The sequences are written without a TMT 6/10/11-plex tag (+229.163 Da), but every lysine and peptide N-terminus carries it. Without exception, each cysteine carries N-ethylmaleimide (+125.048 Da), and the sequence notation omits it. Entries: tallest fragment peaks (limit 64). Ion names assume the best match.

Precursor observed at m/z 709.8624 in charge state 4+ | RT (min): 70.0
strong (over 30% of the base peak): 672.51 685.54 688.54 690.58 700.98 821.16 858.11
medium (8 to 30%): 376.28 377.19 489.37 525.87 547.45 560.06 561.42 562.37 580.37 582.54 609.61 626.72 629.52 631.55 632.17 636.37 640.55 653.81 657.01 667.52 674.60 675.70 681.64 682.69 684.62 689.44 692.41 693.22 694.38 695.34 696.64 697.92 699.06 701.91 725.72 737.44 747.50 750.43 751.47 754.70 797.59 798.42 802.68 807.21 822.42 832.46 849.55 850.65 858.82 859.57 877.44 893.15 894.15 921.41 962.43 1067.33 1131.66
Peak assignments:
y1+	376.28
y11++	725.72
y12++	807.21
y14++	893.15
b9++	737.44
b15++	1067.33
y4-H2O+	685.54
Top hit: DWCYEATYSQLAHPIQQAK as its M+1 isotope
Confidence: long shot, 15%
Lower-ranked matches: SLDFCYGNEDLTFSISEAIK as its M+1 isotope - long shot, 10%; DWCYEATYSQ[+0.9840]LAHPIQQAK - long shot, 5%; other - likely, 70%

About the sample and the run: This sample is of Mus musculus origin. Digestion of the proteins employed trypsin. Instrument: LTQ Orbitrap Velos (fragmentation by CID). MS2 resolution: low (0.5 m/z tolerance).